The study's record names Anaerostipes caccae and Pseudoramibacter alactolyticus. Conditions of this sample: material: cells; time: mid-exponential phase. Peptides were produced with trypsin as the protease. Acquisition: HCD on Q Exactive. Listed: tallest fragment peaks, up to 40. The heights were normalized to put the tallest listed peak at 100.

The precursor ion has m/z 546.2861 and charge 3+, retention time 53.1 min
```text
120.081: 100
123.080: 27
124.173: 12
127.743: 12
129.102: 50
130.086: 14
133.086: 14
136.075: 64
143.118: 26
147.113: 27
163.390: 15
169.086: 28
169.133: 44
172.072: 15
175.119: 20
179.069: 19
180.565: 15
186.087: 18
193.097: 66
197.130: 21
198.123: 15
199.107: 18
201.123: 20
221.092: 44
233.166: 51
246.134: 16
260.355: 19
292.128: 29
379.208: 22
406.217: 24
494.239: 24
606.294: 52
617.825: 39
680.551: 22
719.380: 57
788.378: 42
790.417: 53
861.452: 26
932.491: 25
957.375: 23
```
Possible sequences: {"GYAVASGVAAAIEAC(+57.02)VK": "almost certain"}
Formula: C71H117N19O23S
Share of listed intensity explained: 43%
Bond coverage: 9 of 16
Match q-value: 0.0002
From protein: 4Fe-4S binding domain protein (ANACAC_03651, B0MJ46)
Measured neutral mass: 1635.836 Da
Stretches of unproven order: G1-Y2, V4-G7, I12-A14, C15-V16
Marked peaks: 193.097 a2, 136.075 imm(Y), 719.380 y6, 790.417 y7, 606.294 b7, 129.102 y1-18, 221.092 b2, 292.128 b3, 147.113 y1, 861.452 y8, 932.491 y9, 406.217 y3, 130.086 y1-17